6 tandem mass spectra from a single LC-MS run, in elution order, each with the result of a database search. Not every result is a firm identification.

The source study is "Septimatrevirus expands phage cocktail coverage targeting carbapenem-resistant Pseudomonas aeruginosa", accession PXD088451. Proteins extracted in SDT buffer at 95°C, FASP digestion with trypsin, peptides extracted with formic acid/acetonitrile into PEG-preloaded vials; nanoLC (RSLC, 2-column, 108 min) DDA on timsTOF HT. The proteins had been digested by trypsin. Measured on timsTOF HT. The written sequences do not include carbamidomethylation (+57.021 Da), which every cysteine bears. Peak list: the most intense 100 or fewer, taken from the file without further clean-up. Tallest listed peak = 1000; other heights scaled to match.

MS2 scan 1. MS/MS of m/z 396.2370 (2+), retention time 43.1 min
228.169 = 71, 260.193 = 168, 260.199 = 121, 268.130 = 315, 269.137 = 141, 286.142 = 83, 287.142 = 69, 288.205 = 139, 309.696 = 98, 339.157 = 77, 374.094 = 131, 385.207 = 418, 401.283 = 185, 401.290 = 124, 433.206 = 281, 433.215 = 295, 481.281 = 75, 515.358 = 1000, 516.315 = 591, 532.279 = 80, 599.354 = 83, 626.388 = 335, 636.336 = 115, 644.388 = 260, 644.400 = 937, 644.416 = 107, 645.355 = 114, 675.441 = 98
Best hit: no confident match
Precursor neutral mass: 790.459 Da

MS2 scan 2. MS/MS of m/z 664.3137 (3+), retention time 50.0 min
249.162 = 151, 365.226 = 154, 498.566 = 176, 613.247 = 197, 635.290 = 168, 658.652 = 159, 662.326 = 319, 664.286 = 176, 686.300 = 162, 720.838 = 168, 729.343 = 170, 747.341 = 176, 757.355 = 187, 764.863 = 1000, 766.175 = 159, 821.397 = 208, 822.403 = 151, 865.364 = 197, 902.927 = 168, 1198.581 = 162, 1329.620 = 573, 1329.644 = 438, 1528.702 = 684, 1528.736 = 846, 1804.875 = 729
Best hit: ADYLAQMNQQGSGTLEHK
Match confidence: good
Modifications: none | Molecular formula: C83H131N25O30S | Calculated mass: 1989.9214 Da | Bond coverage: 6 of 17 | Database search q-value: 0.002 | Precursor neutral mass: 1989.919 Da
Peaks accounted for: precursor-NH3+++ at 658.652, b6 at 662.326, y13-NH3++ at 720.838, y13++ at 729.343, y14++ at 764.863, y15++ at 821.397, y16++ at 902.927, y11 at 1198.581, y12 at 1329.620, y14 at 1528.702, y16 at 1804.875

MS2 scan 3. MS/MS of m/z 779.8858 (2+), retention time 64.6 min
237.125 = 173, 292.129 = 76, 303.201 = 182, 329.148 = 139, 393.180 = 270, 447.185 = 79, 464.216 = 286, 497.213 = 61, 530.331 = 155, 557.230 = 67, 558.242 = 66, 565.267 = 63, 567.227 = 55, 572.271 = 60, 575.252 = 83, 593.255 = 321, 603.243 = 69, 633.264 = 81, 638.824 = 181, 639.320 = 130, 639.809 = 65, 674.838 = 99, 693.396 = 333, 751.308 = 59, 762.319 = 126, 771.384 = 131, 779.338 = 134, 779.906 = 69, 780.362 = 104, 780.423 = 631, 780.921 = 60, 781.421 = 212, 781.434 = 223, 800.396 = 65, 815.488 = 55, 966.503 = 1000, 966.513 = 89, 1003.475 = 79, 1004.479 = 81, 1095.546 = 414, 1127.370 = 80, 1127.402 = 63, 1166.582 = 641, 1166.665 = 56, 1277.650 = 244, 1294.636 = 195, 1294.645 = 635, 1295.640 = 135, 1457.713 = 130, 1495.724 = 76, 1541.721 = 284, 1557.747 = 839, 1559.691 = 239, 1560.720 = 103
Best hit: none found
Precursor neutral mass: 1557.757 Da

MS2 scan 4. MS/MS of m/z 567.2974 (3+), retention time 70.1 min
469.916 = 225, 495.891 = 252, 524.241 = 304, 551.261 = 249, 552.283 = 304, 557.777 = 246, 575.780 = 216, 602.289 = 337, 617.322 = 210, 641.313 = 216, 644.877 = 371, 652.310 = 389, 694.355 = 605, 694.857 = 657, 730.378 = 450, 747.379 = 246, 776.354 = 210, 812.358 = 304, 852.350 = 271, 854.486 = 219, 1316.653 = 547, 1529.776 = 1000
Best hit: GIAAALTEHALQYADR
Match confidence: good
Modifications: none | Molecular formula: C74H118N22O24 | Calculated mass: 1698.8689 Da | Bond coverage: 6 of 15 | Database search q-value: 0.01 | Precursor neutral mass: 1698.870 Da
Peaks accounted for: y4 at 524.241, y10++ at 602.289, y5 at 652.310, y12++ at 694.355, y12++ 13C at 694.857, y6-H2O at 747.379, y11 at 1316.653, y14 at 1529.776

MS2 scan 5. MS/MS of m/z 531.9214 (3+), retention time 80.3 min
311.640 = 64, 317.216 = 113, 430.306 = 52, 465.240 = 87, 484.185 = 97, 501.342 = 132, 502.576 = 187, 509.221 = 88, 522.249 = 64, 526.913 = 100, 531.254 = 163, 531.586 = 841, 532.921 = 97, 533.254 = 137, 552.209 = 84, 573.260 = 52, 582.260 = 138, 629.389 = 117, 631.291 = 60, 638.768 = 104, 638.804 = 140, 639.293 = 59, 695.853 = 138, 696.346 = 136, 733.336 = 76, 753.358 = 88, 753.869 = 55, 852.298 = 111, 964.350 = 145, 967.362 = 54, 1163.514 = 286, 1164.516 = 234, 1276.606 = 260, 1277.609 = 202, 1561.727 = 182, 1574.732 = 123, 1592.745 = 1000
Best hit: no peptide assigned
Precursor neutral mass: 1592.742 Da

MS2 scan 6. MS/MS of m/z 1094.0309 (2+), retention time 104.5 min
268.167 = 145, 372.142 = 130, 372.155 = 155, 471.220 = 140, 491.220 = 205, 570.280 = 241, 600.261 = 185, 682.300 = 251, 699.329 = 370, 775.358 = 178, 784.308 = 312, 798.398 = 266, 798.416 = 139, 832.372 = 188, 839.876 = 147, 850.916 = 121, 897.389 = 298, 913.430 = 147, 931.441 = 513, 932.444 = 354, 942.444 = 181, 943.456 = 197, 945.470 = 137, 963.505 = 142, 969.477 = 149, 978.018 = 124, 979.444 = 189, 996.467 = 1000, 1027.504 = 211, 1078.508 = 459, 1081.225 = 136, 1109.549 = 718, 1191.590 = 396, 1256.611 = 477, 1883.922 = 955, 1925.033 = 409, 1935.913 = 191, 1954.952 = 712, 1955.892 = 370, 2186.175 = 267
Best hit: AWHTDADPALIDYEEALTR
Match confidence: tentative
Precursor neutral mass: 2186.047 Da
Peaks accounted for: b6 at 682.300, y8-NH3 at 979.444, y8 at 996.467, b10 at 1078.508, y9 at 1109.549, b11 at 1191.590